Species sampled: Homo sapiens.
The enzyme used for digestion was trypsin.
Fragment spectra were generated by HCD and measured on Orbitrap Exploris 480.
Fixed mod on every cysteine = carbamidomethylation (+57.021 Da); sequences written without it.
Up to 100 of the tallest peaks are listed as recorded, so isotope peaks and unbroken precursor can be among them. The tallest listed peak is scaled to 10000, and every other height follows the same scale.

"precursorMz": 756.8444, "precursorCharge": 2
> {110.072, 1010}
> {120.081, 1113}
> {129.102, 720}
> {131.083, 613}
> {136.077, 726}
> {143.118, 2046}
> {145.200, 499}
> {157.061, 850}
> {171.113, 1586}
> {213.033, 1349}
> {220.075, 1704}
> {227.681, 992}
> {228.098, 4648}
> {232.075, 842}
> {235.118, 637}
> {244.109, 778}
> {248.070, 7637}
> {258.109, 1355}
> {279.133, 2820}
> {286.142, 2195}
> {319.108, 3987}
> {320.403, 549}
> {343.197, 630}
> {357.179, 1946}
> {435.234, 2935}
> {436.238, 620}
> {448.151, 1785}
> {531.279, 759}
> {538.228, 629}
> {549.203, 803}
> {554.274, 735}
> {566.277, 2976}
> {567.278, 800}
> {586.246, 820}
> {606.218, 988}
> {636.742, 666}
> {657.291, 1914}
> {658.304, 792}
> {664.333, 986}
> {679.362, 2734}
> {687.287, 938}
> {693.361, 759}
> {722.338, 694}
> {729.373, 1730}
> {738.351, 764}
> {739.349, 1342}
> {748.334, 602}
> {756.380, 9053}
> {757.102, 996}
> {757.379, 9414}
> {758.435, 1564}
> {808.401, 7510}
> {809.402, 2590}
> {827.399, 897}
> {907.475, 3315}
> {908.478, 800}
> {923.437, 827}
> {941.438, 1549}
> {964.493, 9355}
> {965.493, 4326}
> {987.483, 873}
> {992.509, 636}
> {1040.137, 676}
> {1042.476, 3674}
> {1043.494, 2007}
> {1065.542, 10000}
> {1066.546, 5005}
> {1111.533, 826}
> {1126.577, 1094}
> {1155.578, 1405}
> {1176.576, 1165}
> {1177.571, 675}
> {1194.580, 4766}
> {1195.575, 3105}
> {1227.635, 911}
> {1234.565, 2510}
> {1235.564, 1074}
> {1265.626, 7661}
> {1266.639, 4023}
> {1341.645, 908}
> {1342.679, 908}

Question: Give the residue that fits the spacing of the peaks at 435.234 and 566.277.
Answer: Between the peaks lies a gap of 131.043, matching methionine (M), for which the residue mass is 131.040.

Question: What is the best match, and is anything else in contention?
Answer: SCAETGVELMRPY (confidence 99%)

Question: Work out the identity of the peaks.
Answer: immonium Y (136.077); a_2+ (220.075); internal CA (232.075); b_2+ (248.070); y_2+ (279.133); internal GVE (286.142); b_3+ (319.108); y_3+ (435.234); y_3+ isotope (436.238); b_4+ (448.151); b_5+ (549.203); y_4+ (566.277); y_4+ isotope (567.278); b_6+ (606.218); b_12-H2O++ (657.291); y_5+ (679.362); b_7-H2O+ (687.287); parent-NH3++ (748.334); y_6+ (808.401); y_6+ isotope (809.402); y_7+ (907.475); y_7+ isotope (908.478); y_8+ (964.493); y_8+ isotope (965.493); y_9+ (1065.542); y_9+ isotope (1066.546); y_10-H2O+ (1176.576); y_10-H2O+ isotope (1177.571); y_10+ (1194.580); y_10+ isotope (1195.575); b_11+ (1234.565); b_11+ isotope (1235.564); y_11+ (1265.626); y_11+ isotope (1266.639)

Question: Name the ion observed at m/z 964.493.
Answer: The ion y_8+ gives the peak at m/z 964.493; it corresponds to the last 8 residues (GVELMRPY), charge 1+.

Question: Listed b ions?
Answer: b2, b3, b4, b5, b6 and b11.

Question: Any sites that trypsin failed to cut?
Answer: Zero.